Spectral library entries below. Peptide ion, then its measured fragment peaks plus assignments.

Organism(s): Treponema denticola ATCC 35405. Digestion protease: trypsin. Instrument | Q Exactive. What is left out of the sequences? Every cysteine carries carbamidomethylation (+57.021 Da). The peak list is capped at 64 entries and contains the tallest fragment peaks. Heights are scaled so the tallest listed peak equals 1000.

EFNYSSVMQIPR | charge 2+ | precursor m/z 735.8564
    120.081 | 395 (Imm-F)
    129.102 | 51
    136.076 | 454 (Imm-Y)
    140.082 | 32
    146.060 | 29
    158.092 | 39 (y1-NH3)
    173.092 | 29
    175.119 | 228 (y1)
    186.091 | 72
    204.102 | 38
    212.140 | 29
    231.113 | 624
    233.092 | 80 (internal YS-H2O)
    249.123 | 574 (a2)
    250.118 | 241 (internal NY-CO)
    251.102 | 32 (internal YS)
    255.145 | 279 (y2-NH3)
    256.127 | 43 (internal SSV-H2O)
    259.108 | 342 (b2-H2O)
    260.107 | 191 (internal MQ)
    261.086 | 60
    262.118 | 127 (internal FN)
    272.172 | 649 (y2)
    274.140 | 51 (internal SSV)
    277.118 | 217 (b2)
    278.114 | 97 (internal NY)
    310.118 | 31
    318.149 | 28 (internal SVM)
    320.124 | 54
    328.129 | 94
    330.109 | 35
    345.156 | 32
    359.176 | 49 (internal VMQ)
    368.232 | 48 (y3-NH3)
    373.150 | 507 (b3-H2O)
    385.255 | 162 (y3)
    391.161 | 123 (b3)
    405.178 | 43 (internal SSVM)
    446.207 | 41 (internal SVMQ)
    470.247 | 46
    491.192 | 42
    495.307 | 34
    508.220 | 71
    513.315 | 137 (y4)
    533.240 | 61
    536.214 | 84 (b4-H2O)
    554.224 | 30 (b4)
    606.218 | 36
    623.246 | 31 (b5-H2O)
    644.354 | 428 (y5)
    719.873 | 40
    725.404 | 39
    743.424 | 235 (y6)
    830.455 | 556 (y7)
    881.467 | 42
    899.481 | 52 (y8-H2O)
    900.467 | 31 (y8-NH3)
    917.486 | 1000 (y8)
    945.488 | 48
    1080.549 | 323 (y9)
    1090.531 | 39
    1177.567 | 49 (y10-NH3)
    1194.594 | 224 (y10)
    1352.627 | 33
Certainty: 99%

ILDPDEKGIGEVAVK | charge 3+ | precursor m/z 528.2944
    120.081 | 248
    129.102 | 1000 (y1-H2O)
    130.065 | 108
    130.086 | 469 (y1-NH3)
    136.076 | 237
    143.118 | 81 (internal GI-CO)
    147.113 | 632 (y1)
    159.092 | 247
    171.113 | 99 (internal GI)
    175.119 | 168
    183.112 | 74
    185.092 | 237 (internal DP-CO)
    197.129 | 73
    199.181 | 874 (a2)
    201.123 | 85 (internal LD-CO)
    204.134 | 70
    213.087 | 528 (internal DP)
    215.139 | 110
    227.175 | 194 (b2)
    228.171 | 56 (y2-H2O)
    229.118 | 112 (internal LD)
    240.134 | 221 (internal EK-H2O)
    243.134 | 109
    246.181 | 273 (y2)
    247.108 | 59
    258.145 | 67 (internal EK)
    265.118 | 156
    283.143 | 65
    286.140 | 74 (internal GEV)
    310.103 | 73
    317.218 | 228 (y3)
    328.114 | 224 (internal DPD)
    342.130 | 229 (internal PDE)
    342.201 | 93 (b3)
    357.177 | 154 (internal GIGE)
    371.239 | 260
    416.285 | 149 (y4)
    449.235 | 72
    450.780 | 60 (y9^2)
    456.245 | 80
    457.158 | 80 (internal DPDE)
    470.226 | 84 (internal PDEK)
    487.270 | 60
    506.294 | 90 (y10-H2O^2)
    515.300 | 57 (y10^2)
    515.801 | 57 (y10^2 isotope)
    572.815 | 58 (y11^2)
    573.332 | 124
    602.349 | 266 (y6)
    612.336 | 73 (y12-H2O^2)
    621.341 | 293 (y12^2)
    640.330 | 56 (internal PDEKGI)
    655.377 | 81
    662.329 | 62
    701.393 | 97
    721.292 | 139
    772.457 | 481 (y8)
    814.477 | 87
    826.391 | 114
    900.553 | 142 (y9)
    925.474 | 67
    941.424 | 83
    996.505 | 86
    1029.588 | 76 (y10)
Certainty: 99%

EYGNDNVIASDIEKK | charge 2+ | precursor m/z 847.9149
    127.050 | 131
    129.102 | 708 (y1-H2O)
    130.086 | 159 (y1-NH3)
    136.076 | 405 (Imm-Y)
    147.113 | 299 (y1)
    159.092 | 186
    172.072 | 166 (internal GN)
    199.071 | 85
    201.123 | 111
    214.118 | 87 (internal NV)
    230.077 | 192 (internal ND)
    240.134 | 385 (internal EK-H2O)
    247.108 | 520
    256.093 | 76 (internal ASD-H2O)
    257.197 | 120 (y2-H2O)
    258.145 | 147 (internal EK)
    265.118 | 827 (a2)
    270.071 | 77
    274.103 | 137 (internal ASD)
    275.103 | 511 (b2-H2O)
    275.207 | 477 (y2)
    287.098 | 143 (internal GND)
    293.113 | 92 (b2)
    300.192 | 77
    316.151 | 81 (internal SDI)
    329.146 | 102 (internal DNV)
    344.118 | 81 (internal NDN)
    359.193 | 119
    366.105 | 116
    384.114 | 117
    386.239 | 224 (y3-H2O)
    387.187 | 307 (internal IASD)
    401.144 | 301 (internal GNDN)
    404.250 | 244 (y3)
    418.169 | 78
    445.192 | 114 (internal SDIE)
    446.164 | 101 (b4-H2O)
    483.184 | 103
    500.209 | 126
    500.273 | 81
    516.233 | 193
    517.334 | 338 (y4)
    544.165 | 83
    561.193 | 266 (b5-H2O)
    601.224 | 77
    602.223 | 118
    613.194 | 86
    631.200 | 79
    632.362 | 121 (y5)
    658.210 | 98
    659.196 | 75
    675.241 | 85 (b6-H2O)
    676.222 | 129 (b6-NH3)
    719.394 | 419 (y6)
    772.423 | 87 (y7-H2O)
    774.304 | 269 (b7-H2O)
    775.291 | 115 (b7-NH3)
    790.430 | 893 (y7)
    903.514 | 1000 (y8)
    913.506 | 81
    1002.583 | 241 (y9)
    1116.627 | 194 (y10)
    1231.649 | 132 (y11)
    1402.718 | 170 (y13)
Certainty: 99%

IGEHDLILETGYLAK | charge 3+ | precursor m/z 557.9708
    120.081 | 238
    129.102 | 566 (y1-H2O)
    130.086 | 228 (y1-NH3)
    136.076 | 898 (Imm-Y)
    147.113 | 408 (y1)
    159.092 | 93
    175.119 | 129
    193.097 | 111 (internal GY-CO)
    199.180 | 95
    200.139 | 149 (y2-H2O)
    201.123 | 111 (y2-NH3)
    212.103 | 154
    215.139 | 180 (internal LE-CO)
    218.150 | 799 (y2)
    221.091 | 112 (internal GY)
    227.102 | 217
    231.097 | 149 (internal ET)
    243.133 | 139 (internal LE)
    253.093 | 296 (internal HD)
    259.092 | 78
    298.140 | 233
    310.655 | 268
    313.150 | 99
    319.169 | 168
    322.139 | 367 (internal TGY)
    323.137 | 89
    324.129 | 98 (internal GEH)
    331.234 | 337 (y3)
    334.176 | 165 (internal GYL)
    341.145 | 171
    348.162 | 83
    366.177 | 152 (internal HDL)
    375.711 | 184
    382.136 | 86 (internal EHD)
    384.188 | 99
    394.173 | 87
    405.174 | 172
    409.219 | 85 (a4)
    412.183 | 170
    423.187 | 99
    433.171 | 138
    435.225 | 91 (internal TGYL)
    437.215 | 109 (b4)
    439.157 | 350 (internal GEHD)
    444.245 | 216
    479.263 | 90 (internal HDLI)
    494.297 | 110 (y4)
    524.245 | 127 (a5)
    534.230 | 187 (b5-H2O)
    536.274 | 77
    546.256 | 82
    551.319 | 253 (y5)
    552.242 | 933 (b5)
    620.304 | 211
    629.400 | 85
    637.330 | 322 (a6)
    647.316 | 130 (b6-H2O)
    652.366 | 418 (y6)
    665.325 | 1000 (b6)
    750.415 | 141 (a7)
    763.397 | 152 (b14^2)
    778.408 | 466 (b7)
    781.409 | 252 (y7)
    894.492 | 123 (y8)
Certainty: 99%

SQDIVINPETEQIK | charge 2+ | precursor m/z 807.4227
    120.081 | 61
    129.102 | 108 (y1-H2O)
    130.087 | 52 (y1-NH3)
    136.076 | 90
    147.113 | 80 (y1)
    159.113 | 85
    175.119 | 74
    181.061 | 123
    185.165 | 72 (internal IV-CO)
    187.108 | 74
    198.087 | 40 (b2-H2O)
    199.071 | 75 (b2-NH3)
    201.123 | 155 (internal DI-CO)
    212.103 | 42 (internal NP)
    213.160 | 53 (internal IV)
    216.098 | 503 (b2)
    227.103 | 66 (internal PE)
    228.134 | 42 (internal IN)
    229.118 | 133 (internal DI)
    242.149 | 36 (internal QI)
    244.093 | 113 (internal QD)
    302.135 | 101
    303.177 | 158
    310.140 | 53 (internal PET-H2O)
    313.114 | 52 (b3-H2O)
    314.098 | 190 (b3-NH3)
    328.150 | 86 (internal PET)
    328.187 | 87 (internal DIV)
    331.125 | 1000 (b3)
    341.146 | 61 (internal NPE)
    357.178 | 44 (internal QDI)
    359.156 | 81 (internal TEQ)
    370.245 | 60 (y3-H2O)
    371.230 | 77 (y3-NH3)
    385.172 | 50
    388.256 | 69 (y3)
    399.188 | 48
    416.214 | 183 (a4)
    427.181 | 37 (b4-NH3)
    430.193 | 71
    444.209 | 186 (b4)
    457.192 | 84 (internal PETE)
    474.217 | 56
    499.289 | 37 (y4-H2O)
    515.283 | 55 (a5)
    517.298 | 85 (y4)
    543.277 | 80 (b5)
    553.225 | 38
    567.240 | 43
    585.252 | 183 (internal PETEQ)
    618.346 | 149 (y5)
    638.340 | 36
    698.336 | 88 (internal PETEQI)
    699.294 | 73
    743.344 | 447
    812.381 | 49
    844.441 | 463 (y7)
    941.461 | 57 (y8-NH3)
    958.483 | 198 (y8)
    961.557 | 41
    962.560 | 69
    1071.568 | 184 (y9)
    1134.622 | 39
    1170.637 | 133 (y10)
Certainty: 99%

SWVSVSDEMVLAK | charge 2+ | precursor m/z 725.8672
    120.081 | 309
    129.102 | 275 (y1-H2O)
    130.065 | 103
    130.086 | 70 (y1-NH3)
    132.081 | 235
    136.076 | 176
    147.113 | 137 (y1)
    157.061 | 30
    157.134 | 40
    159.092 | 124 (Imm-W)
    159.112 | 49 (internal VS-CO)
    169.097 | 31 (internal VS-H2O)
    171.149 | 71
    173.129 | 54
    175.119 | 66
    183.149 | 60
    185.165 | 39 (internal VL-CO)
    187.087 | 389
    187.107 | 81 (internal VS)
    199.144 | 91
    200.139 | 30 (y2-H2O)
    201.123 | 38 (y2-NH3)
    203.066 | 37 (internal SD)
    211.144 | 37
    213.159 | 47 (internal VL)
    216.097 | 47
    218.150 | 103 (y2)
    226.119 | 50
    229.097 | 44
    230.077 | 171
    233.165 | 55
    240.134 | 36
    245.075 | 40 (internal DE)
    246.124 | 787 (a2)
    256.129 | 48
    261.090 | 41 (internal EM)
    265.118 | 82
    274.118 | 1000 (b2)
    331.234 | 166 (y3)
    332.108 | 127 (internal SDE)
    360.157 | 35 (internal EMV)
    373.186 | 72 (b3)
    376.116 | 55 (internal DEM)
    430.302 | 88 (y4)
    442.208 | 67 (b4-H2O)
    463.149 | 127 (internal SDEM)
    475.185 | 46 (internal DEMV)
    500.196 | 95
    518.208 | 50
    544.199 | 30
    561.344 | 52 (y5)
    562.216 | 121
    631.236 | 110
    649.248 | 57
    690.388 | 46 (y6)
    730.307 | 77
    748.315 | 48
    805.415 | 36 (y7)
    892.444 | 108 (y8)
    991.514 | 34 (y9)
    1004.501 | 58
    1078.543 | 103 (y10)
    1132.600 | 41
    1177.609 | 52 (y11)
Certainty: 99%